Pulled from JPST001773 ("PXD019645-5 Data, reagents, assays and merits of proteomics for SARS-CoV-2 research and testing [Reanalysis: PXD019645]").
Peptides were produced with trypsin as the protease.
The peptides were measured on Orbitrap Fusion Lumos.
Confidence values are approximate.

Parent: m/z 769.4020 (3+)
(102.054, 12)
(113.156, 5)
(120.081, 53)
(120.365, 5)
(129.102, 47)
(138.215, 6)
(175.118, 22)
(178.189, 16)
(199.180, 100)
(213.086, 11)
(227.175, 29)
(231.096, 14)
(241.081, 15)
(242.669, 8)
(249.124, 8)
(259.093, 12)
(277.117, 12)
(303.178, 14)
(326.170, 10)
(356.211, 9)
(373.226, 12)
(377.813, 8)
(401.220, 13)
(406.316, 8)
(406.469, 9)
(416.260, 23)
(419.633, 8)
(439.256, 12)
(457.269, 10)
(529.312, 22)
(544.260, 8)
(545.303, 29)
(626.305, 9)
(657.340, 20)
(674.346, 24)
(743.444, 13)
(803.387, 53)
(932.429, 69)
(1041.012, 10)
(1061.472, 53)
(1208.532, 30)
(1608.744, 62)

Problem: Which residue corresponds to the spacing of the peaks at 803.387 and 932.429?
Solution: Gap 129.042: glutamate (E), residue mass 129.043.

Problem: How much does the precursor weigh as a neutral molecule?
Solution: 2305.184 Da, obtained as 3 × (m/z − 1.00728).

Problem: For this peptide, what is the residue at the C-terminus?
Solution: R = arginine.

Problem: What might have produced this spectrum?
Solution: LIETLKPFGVFEEEEELQR [very high]

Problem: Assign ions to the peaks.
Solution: 199.180 -> a2; 932.429 -> y7; 1608.744 -> y13; 1061.472 -> y8; 803.387 -> y6; 120.081 -> immonium F; 1208.532 -> y9; 227.175 -> b2; 545.303 -> y4; 674.346 -> y5; 416.260 -> y3; 175.118 -> y1; 241.081 -> internal EE-H2O; 303.178 -> y2; 231.096 -> internal ET; 401.220 -> internal PFGV; 259.093 -> internal EE; 277.117 -> internal FE; 439.256 -> b4-H2O; 102.054 -> immonium E; 213.086 -> internal ET-H2O; 457.269 -> b4; 249.124 -> internal FE-CO

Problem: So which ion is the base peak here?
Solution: m/z 199.180 is labelled a2, which refers to the first 2 residues (LI), charge 1+, minus CO.

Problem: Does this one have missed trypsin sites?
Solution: No missed sites.

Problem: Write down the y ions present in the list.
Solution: y1, y2, y3, y4, y5, y6, y7, y8, y9 and y13.

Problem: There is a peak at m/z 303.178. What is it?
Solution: The annotation at m/z 303.178 is y2, which stands for the last 2 residues (QR), charge 1+.